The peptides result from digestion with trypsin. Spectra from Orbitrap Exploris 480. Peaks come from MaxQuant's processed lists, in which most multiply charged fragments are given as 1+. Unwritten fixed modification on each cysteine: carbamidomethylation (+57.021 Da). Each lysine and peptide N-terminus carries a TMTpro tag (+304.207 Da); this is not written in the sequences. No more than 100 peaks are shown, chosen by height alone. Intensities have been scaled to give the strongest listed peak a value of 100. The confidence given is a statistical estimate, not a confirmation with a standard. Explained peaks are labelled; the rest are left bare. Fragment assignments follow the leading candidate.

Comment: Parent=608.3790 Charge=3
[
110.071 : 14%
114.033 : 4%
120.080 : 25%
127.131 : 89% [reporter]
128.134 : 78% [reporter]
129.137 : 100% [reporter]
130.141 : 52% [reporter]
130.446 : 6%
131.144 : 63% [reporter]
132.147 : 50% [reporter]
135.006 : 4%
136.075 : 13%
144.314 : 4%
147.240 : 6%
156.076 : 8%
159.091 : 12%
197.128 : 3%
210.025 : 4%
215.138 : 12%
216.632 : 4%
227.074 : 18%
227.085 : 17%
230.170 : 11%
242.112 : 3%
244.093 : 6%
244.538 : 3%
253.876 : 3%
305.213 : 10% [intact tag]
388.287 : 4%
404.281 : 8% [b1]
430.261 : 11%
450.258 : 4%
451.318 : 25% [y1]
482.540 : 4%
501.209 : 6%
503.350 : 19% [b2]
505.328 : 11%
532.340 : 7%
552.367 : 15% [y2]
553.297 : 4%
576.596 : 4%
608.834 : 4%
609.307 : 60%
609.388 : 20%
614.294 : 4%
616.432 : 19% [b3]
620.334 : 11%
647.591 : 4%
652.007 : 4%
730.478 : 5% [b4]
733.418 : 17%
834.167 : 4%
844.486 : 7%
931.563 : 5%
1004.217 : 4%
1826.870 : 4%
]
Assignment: VVINEAVELTK (0.99)
Mods: only the fixed ones; Formula: C70[13C]14H145N15[15N]4O24; Theoretical neutral mass: 1822.1061 Da; Precursor error: +5.0 ppm; Intensity explained: 58%; Cleavages seen: 6 of 10; Precursor neutral mass: 1822.115 Da